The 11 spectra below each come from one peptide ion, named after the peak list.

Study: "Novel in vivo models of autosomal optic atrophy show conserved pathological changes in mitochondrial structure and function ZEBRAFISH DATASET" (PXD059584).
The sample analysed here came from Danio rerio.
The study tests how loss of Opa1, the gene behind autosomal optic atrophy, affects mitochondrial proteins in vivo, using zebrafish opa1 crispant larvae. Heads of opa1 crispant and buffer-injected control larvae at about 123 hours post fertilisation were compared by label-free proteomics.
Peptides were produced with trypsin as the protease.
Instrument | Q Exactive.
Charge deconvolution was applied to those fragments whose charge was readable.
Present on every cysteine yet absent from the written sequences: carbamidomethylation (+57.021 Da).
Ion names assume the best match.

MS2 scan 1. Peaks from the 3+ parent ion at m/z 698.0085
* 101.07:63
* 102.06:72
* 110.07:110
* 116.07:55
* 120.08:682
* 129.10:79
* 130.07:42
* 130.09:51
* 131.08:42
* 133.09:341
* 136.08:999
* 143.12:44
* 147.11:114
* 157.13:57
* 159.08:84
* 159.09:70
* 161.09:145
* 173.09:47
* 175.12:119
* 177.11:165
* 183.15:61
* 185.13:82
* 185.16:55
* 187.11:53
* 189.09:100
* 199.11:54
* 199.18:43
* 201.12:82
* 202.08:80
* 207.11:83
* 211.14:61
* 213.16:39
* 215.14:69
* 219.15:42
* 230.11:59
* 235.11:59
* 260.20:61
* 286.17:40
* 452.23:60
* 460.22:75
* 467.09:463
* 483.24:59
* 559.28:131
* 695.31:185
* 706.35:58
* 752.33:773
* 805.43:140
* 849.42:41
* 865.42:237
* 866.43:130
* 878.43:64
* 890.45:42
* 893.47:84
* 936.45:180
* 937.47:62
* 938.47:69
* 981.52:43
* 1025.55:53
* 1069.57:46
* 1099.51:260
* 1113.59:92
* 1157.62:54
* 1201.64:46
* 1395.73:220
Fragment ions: Imm-Y (136.08), y6 (752.33), Imm-F (120.08), y9 (1099.51), y7 (865.42), y5 (695.31), y8 (936.45), a2 (161.09), int. PTFNV (559.28), y1 (175.12), b2 (189.09), int. YA-28 (207.11), int. AL (185.13), y8-17(2+) (460.22), Imm-E (102.06), y3 (452.23), int. YA (235.11), int. PTFNVF (706.35), int. AL-28 (157.13), int. PT (199.11)
Leading candidate: TSPTFNVFVYALGNENYR (confidence 90%)
Backbone bonds with an ion: 8 of 17 | Organism: Danio rerio | Residues whose order the peaks leave open: T1-S2, P3-V9, N14-E15, N16-Y17

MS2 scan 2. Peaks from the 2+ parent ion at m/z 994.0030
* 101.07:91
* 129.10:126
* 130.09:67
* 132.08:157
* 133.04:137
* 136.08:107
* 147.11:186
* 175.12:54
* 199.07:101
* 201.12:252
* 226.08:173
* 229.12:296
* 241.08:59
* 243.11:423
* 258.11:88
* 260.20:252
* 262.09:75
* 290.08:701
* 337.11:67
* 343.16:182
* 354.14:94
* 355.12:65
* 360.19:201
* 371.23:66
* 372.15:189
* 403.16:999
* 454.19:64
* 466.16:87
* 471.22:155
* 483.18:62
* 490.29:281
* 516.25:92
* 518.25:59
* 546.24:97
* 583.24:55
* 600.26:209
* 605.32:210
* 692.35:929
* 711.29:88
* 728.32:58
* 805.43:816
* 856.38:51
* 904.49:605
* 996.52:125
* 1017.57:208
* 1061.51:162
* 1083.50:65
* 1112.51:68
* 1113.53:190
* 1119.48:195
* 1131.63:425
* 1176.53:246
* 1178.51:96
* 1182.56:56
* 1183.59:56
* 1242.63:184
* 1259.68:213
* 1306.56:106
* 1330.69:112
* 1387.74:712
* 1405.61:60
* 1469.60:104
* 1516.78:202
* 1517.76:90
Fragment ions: y6 (692.35), y7 (805.43), y13 (1387.74), y8 (904.49), y10 (1131.63), int. NQ (243.11), b2 (229.12), y4 (490.29), a2 (201.12), y2 (260.20), y11 (1259.68), y5 (605.32), b5 (600.26), y9 (1017.57), y14 (1516.78), int. ENQ (372.15), y1 (147.11), b3 (343.16), b4 (471.22), y1-18 (129.10), int. ENQ-18 (354.14), Imm-Q (101.07), b7-17 (711.29), int. QE (258.11), y1-17 (130.09), y3-18 (371.23), b10 (1083.50), b4-17 (454.19), b7 (728.32), b11 (1182.56), b5-17 (583.24), b8 (856.38)
Leading candidate: VENQEGAQNLVISDTELK (confidence 99%)
Backbone bonds with an ion: 14 of 17 | Organism: Danio rerio | Residues whose order the peaks leave open: V1-E2, G6-A7, T15-E16

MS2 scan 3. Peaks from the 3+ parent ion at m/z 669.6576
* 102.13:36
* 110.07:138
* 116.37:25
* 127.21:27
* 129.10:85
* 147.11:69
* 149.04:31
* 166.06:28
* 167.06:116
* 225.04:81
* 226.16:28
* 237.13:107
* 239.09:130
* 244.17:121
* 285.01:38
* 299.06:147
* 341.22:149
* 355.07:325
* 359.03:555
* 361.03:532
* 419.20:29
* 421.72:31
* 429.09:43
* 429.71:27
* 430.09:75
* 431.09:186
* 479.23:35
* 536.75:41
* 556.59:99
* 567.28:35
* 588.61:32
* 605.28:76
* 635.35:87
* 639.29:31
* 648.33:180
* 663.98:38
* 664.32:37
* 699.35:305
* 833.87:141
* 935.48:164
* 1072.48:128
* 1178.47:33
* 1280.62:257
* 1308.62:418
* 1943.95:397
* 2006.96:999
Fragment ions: parent (2006.96), b11 (1308.62), y6 (699.35), a11 (1280.62), parent-64(3+) (648.33), y8 (935.48), y3 (341.22), b14(2+) (833.87), Imm-H (110.07), b9 (1072.48), y2 (244.17), y6-64 (635.35), y1-18 (129.10), y1 (147.11), b9(2+) (536.75), parent-17(3+) (663.98), b8(2+) (479.23), y11-17(2+) (639.29), b7(2+) (421.72), y2-18 (226.16)
Leading candidate: EERVAKEDDVHPM(+15.99)NPPK (confidence 90%)
Backbone bonds with an ion: 7 of 16 | Residues whose order the peaks leave open: E1-E7, V10-H11, P12-N14

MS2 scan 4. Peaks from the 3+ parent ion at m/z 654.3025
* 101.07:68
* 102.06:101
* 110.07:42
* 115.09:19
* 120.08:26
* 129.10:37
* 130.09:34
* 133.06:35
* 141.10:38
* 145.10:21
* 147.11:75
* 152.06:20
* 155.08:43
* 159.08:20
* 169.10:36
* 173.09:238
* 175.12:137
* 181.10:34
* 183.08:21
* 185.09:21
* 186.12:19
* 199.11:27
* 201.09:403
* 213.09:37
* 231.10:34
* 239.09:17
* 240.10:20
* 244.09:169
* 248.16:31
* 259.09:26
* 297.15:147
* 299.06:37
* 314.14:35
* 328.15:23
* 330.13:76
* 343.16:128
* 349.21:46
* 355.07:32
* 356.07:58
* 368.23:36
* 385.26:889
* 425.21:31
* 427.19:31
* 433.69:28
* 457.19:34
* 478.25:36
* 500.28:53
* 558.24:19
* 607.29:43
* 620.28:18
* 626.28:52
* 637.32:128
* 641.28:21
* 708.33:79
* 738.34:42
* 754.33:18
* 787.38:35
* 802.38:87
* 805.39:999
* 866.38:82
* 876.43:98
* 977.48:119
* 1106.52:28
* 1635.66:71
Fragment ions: y7 (805.39), b2 (201.09), a2 (173.09), int. PAQ (297.15), y9 (977.48), Imm-E (102.06), y8 (876.43), y6 (708.33), b3 (330.13), y1 (147.11), Imm-Q (101.07), b6 (626.28), y3 (349.21), y5 (607.29), int. PA-28 (141.10), y1-18 (129.10), int. TE-18 (213.09), y4 (478.25), int. PA (169.10), y7-18 (787.38), int. TE (231.10), y1-17 (130.09), int. PT-18 (181.10), int. PTEE (457.19), b4 (427.19), y2 (248.16), int. PAQQ (425.21), y10 (1106.52), int. PT (199.11), int. EE (259.09), int. PTE (328.15), b2-18 (183.08), int. PTEET (558.24), b7 (754.33)
Leading candidate: AEEPAQQTETAPTEETTK (confidence 99%)
Backbone bonds with an ion: 15 of 17 | Organism: Danio rerio | Residues whose order the peaks leave open: A1-E2, A5-Q6

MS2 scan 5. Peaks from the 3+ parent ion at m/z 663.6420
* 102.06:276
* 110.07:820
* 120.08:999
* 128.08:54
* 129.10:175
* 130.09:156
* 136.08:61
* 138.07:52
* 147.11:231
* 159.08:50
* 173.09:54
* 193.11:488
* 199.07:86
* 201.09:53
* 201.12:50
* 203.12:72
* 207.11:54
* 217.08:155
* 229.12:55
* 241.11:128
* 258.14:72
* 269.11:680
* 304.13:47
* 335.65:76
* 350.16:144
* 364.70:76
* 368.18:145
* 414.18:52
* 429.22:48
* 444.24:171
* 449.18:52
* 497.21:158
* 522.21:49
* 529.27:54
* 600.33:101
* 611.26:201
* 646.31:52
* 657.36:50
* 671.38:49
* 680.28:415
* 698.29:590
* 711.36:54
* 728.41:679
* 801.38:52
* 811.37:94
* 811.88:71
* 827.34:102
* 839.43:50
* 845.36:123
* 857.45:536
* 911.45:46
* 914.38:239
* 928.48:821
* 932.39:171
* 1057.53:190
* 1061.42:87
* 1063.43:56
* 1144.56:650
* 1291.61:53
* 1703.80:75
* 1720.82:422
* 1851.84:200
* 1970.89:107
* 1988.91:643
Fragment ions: Imm-F (120.08), y9 (928.48), Imm-H (110.07), b2 (269.11), y7 (728.41), y11 (1144.56), parent (1988.91), b6 (698.29), y8 (857.45), y16 (1720.82), b6-18 (680.28), Imm-E (102.06), b8-18 (914.38), y1 (147.11), b5 (611.26), y17 (1851.84), y10 (1057.53), y1-18 (129.10), y4 (444.24), b8 (932.39), b4 (497.21), y1-17 (130.09), int. SE (217.08), b3 (368.18), b3-18 (350.16), a2 (241.11), b7 (845.36), b7-18 (827.34), y15(2+) (811.37), b9 (1061.42), int. SE-18 (199.07), y7(2+) (364.70), y16-17 (1703.80), y2-18 (258.14), int. VE (229.12), y10(2+) (529.27), int. EA-28 (173.09), int. EA (201.09), y12 (1291.61), y12(2+) (646.31), b7-18(2+) (414.18), int. VE-28 (201.12), y8-18 (839.43), b9-18(2+) (522.21), y6 (671.38), y8(2+) (429.22), y9-17 (911.45)
Leading candidate: HMVENSFSEAEGARPAEK (confidence 99%)
Backbone bonds with an ion: 14 of 17 | Organism: Danio rerio | Residues whose order the peaks leave open: A13-R14, P15-E17

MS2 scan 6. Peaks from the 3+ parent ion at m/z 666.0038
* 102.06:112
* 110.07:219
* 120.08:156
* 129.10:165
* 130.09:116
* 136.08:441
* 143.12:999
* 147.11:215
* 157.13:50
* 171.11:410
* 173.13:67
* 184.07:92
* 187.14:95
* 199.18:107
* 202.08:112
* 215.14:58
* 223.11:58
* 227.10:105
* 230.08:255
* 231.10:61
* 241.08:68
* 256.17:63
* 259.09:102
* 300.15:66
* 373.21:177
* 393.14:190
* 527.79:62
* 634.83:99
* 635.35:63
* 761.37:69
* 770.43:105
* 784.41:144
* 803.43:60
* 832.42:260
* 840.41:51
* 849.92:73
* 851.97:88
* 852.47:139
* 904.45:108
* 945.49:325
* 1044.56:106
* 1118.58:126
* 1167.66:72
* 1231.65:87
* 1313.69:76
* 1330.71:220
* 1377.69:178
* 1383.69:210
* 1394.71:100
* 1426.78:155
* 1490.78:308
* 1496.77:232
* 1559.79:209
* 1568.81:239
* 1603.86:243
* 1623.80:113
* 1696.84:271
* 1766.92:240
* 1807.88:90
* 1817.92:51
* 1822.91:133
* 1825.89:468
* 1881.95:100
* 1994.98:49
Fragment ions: a2 (143.12), y16 (1825.89), b2 (171.11), y8 (945.49), y15 (1696.84), y7 (832.42), y13 (1496.77), Imm-H (110.07), y1 (147.11), y12 (1383.69), y1-18 (129.10), y14(2+) (784.41), y1-17 (130.09), Imm-E (102.06), y16-18(2+) (904.45), y9 (1044.56), int. EE (259.09), y11(2+) (634.83), y16-18 (1807.88), y6 (761.37), int. EE-18 (241.08), b3 (300.15), int. EE-28 (231.10), y15-17(2+) (840.41)
Leading candidate: GIEEAIDSHVIAEEEARK (confidence 99%)
Backbone bonds with an ion: 11 of 17 | Organism: Danio rerio | Residues whose order the peaks leave open: G1-I2, S8-H9, E13-R17

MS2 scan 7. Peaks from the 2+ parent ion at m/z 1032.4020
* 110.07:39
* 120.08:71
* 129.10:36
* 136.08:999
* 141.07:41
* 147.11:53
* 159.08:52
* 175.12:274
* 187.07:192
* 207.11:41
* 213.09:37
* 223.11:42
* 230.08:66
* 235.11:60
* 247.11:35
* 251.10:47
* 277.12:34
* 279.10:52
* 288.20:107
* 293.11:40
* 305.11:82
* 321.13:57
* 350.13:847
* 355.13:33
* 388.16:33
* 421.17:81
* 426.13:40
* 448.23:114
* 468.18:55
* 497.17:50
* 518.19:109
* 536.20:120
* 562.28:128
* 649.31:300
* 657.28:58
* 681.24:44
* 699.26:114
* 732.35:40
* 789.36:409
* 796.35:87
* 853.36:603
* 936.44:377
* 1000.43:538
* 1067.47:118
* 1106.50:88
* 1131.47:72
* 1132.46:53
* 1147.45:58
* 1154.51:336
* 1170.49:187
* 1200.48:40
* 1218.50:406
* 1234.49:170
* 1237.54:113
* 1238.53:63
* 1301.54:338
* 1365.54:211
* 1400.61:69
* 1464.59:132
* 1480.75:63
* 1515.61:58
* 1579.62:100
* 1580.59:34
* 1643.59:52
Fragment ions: Imm-Y (136.08), b3 (350.13), y7 (853.36), y8 (1000.43), y7-64 (789.36), y10 (1218.50), y8-64 (936.44), y11-64 (1301.54), y10-64 (1154.51), y5 (649.31), y1 (175.12), y11 (1365.54), b2 (187.07), y4 (562.28), b5 (536.20), y9-64 (1067.47), b6 (699.26), y3 (448.23), b5-18 (518.19), y2 (288.20), y6 (796.35), b4 (421.17), y9 (1131.47), Imm-F (120.08), int. YA (235.11), int. DY (279.10), a2 (159.08), int. ADYM(+15.99) (497.17), int. DY-28 (251.10), b6-18 (681.24), int. YA-28 (207.11), int. EY (293.11), int. DYM(+15.99) (426.13), y10-18 (1200.48), y6-64 (732.35)
Leading candidate: GEYADYM(+15.99)SMFGM(+15.99)SNCIR (confidence 98%)
Backbone bonds with an ion: 15 of 16 | Residues whose order the peaks leave open: G1-E2

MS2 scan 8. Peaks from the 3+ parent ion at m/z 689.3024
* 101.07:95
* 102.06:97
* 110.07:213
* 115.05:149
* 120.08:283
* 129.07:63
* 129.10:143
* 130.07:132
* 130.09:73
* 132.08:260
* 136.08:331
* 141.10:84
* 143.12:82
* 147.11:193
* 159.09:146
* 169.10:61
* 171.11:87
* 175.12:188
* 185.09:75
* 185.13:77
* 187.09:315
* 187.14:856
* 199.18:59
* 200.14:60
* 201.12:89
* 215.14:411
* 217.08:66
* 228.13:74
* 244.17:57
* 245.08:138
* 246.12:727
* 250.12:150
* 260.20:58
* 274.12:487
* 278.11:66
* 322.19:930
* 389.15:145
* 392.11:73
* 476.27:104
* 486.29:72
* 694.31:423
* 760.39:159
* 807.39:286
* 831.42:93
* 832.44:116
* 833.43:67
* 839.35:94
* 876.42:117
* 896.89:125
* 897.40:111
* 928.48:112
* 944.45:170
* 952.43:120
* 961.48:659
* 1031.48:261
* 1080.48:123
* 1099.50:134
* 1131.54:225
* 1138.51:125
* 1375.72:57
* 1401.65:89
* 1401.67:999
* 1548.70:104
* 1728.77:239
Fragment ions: y13 (1401.67), y2 (322.19), a2 (246.12), b2 (274.12), y6 (694.31), y7 (807.39), Imm-F (120.08), y9 (1031.48), y16-64 (1728.77), Imm-H (110.07), y1 (175.12), y8 (944.45), Imm-W (159.09), b3 (389.15), int. DE (245.08), y16(2+) (896.89), y14 (1548.70), Imm-E (102.06), int. GA-28 (101.07), int. LG (171.11), int. LG-28 (143.12), int. PS (185.09), int. DEM(+15.99) (392.11), int. DE-28 (217.08), int. GA (129.07)
Leading candidate: SWDEM(+15.99)PSSVSHLGAEDFR (confidence 99%)
Backbone bonds with an ion: 10 of 17 | Organism: Danio rerio | Residues whose order the peaks leave open: S1-W2, P6-V9, G13-D16

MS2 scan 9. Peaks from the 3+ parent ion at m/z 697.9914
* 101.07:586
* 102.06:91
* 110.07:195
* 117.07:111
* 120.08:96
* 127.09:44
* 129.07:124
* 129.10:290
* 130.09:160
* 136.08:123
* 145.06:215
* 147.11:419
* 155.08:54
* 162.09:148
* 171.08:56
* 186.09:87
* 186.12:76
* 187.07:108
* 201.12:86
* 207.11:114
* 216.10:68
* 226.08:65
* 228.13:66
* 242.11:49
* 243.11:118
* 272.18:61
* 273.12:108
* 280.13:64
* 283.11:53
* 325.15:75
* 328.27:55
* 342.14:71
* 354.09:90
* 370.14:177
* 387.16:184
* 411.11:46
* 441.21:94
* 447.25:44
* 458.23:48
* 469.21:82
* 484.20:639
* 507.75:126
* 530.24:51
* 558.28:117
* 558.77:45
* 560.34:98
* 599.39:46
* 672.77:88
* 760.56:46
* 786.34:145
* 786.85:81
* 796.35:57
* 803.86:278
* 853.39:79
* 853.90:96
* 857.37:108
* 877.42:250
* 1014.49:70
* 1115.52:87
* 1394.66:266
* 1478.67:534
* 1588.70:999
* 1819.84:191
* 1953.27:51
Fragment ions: y14-18 (1588.70), Imm-Q (101.07), y13 (1478.67), y1 (147.11), y1-18 (129.10), y14(2+) (803.86), y8 (877.42), b2 (145.06), Imm-H (110.07), y16 (1819.84), b4 (387.16), b4-17 (370.14), y1-17 (130.09), y9(2+) (507.75), int. QN (243.11), y10(2+) (558.28), a2 (117.07), b3 (273.12), y5 (560.34), y15(2+) 13C (853.90), Imm-F (120.08), Imm-E (102.06), int. GQ (186.09), y10 (1115.52), b5-17 (469.21), y15(2+) (853.39), y9 (1014.49), int. QS (216.10), int. VQ (228.13), y4 (447.25)
Leading candidate: SGQNVQSFETHDSDINSVK (confidence 99%)
Backbone bonds with an ion: 11 of 18 | Organism: Danio rerio | Residues whose order the peaks leave open: S1-G2, S7-E9, D12-D14, N16-V18

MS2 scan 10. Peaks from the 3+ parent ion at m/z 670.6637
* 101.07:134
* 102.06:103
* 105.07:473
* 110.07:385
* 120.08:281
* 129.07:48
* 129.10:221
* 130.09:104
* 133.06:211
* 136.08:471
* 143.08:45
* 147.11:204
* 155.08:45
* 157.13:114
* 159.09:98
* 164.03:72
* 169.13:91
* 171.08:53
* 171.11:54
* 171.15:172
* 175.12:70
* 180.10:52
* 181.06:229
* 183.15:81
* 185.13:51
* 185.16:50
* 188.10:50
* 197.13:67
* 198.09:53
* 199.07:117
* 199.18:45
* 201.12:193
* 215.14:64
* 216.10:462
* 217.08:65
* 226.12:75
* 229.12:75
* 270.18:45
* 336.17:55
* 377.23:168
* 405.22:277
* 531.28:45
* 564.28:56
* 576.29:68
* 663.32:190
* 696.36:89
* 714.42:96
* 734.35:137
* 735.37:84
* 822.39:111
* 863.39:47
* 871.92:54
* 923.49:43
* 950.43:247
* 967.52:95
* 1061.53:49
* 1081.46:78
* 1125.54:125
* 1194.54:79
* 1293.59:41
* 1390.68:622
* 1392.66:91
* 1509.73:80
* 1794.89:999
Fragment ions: y16 (1794.89), y12 (1390.68), b2 (216.10), Imm-H (110.07), int. PGLH (405.22), y8 (950.43), y5 (663.32), y6 (734.35), Imm-Q (101.07), b2-17 (199.07), Imm-E (102.06), Imm-W (159.09), int. PV-28 (169.13), y13-18 (1509.73), y10 (1194.54), y9 (1081.46), int. QP (226.12), y1 (175.12), y4 (576.29), int. PV (197.13), int. SE (217.08), int. GL (171.11), b2-18 (198.09), a2 (188.10), y7 (863.39), int. PG (155.08)
Leading candidate: SQPGLHPVLMSEASWNTR (confidence 99%)
Backbone bonds with an ion: 10 of 17 | Organism: Danio rerio | Residues whose order the peaks leave open: S1-Q2, P3-H6, P7-V8, W15-T17

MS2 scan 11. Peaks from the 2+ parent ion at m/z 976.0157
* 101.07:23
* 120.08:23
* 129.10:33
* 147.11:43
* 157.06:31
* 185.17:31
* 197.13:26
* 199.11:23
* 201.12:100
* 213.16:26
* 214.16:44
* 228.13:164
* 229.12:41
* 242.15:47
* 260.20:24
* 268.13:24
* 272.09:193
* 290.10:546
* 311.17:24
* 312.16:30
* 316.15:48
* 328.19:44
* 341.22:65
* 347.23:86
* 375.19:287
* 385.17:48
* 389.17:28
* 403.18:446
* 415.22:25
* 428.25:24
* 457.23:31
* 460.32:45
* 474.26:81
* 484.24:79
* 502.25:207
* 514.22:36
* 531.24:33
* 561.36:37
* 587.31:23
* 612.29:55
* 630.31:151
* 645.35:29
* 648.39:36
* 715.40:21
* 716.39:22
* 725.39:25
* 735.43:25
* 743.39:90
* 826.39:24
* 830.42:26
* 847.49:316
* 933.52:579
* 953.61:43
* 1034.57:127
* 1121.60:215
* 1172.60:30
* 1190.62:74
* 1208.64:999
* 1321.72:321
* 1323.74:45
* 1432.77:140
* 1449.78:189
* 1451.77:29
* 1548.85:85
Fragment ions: y12 (1208.64), y9 (933.52), b3 (290.10), b4 (403.18), y13 (1321.72), a4 (375.19), y11 (1121.60), b5 (502.25), b3-18 (272.09), y14 (1449.78), int. VQ (228.13), b6 (630.31), y10 (1034.57), int. IS (201.12), b7 (743.39), y3 (347.23), y15 (1548.85), a5 (474.26), b5-18 (484.24), y12-18 (1190.62), int. IVQ (341.22), b6-18 (612.29), int. SDI (316.15), b4-18 (385.17), int. QI (242.15), y4 (460.32), int. DIV (328.19), int. QI-28 (214.16), y1 (147.11), int. DI (229.12), y5 (561.36), y6 (648.39), y1-18 (129.10), b2-18 (157.06), int. IV-28 (185.17), int. IV (213.16), b8 (830.42), int. SDIV (415.22), y14(2+) (725.39), y7 (735.43), y2 (260.20), int. VQIS (428.25), Imm-Q (101.07), int. TP (199.11), y14-18(2+) (716.39), a7 (715.40)
Leading candidate: SSDIVQISSTPTSSTLSIK (confidence 99%)
Backbone bonds with an ion: 15 of 18 | Organism: Danio rerio | Residues whose order the peaks leave open: S1-D3, P11-T12